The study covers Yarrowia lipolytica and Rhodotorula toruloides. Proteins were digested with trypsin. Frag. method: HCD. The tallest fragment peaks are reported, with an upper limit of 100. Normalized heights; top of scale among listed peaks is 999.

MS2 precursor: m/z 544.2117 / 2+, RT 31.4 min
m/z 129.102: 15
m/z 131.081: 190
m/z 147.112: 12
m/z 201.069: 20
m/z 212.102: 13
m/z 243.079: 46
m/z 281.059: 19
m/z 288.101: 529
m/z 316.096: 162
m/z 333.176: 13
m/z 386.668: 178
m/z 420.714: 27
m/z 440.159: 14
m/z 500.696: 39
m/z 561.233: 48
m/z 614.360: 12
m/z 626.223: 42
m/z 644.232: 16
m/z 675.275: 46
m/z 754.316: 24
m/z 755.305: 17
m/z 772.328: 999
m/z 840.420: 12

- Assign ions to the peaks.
  772.328 → y(6)
288.101 → a(2)
386.668 → y(6)^2
316.096 → b(2)
561.233 → y(4)
675.275 → y(5)
626.223 → internal PNC[Nethylmaleimide]GE
500.696 → y(7)^2
754.316 → y(6)-18
755.305 → y(6)-17
129.102 → y(1)-18
440.159 → internal C[Nethylmaleimide]PN
212.102 → internal PN
333.176 → y(3)
147.112 → y(1)

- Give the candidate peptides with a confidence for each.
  {"SC[Nethylmaleimide]PNC[Nethylmaleimide]GEK": "very strong"}

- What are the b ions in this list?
  b2.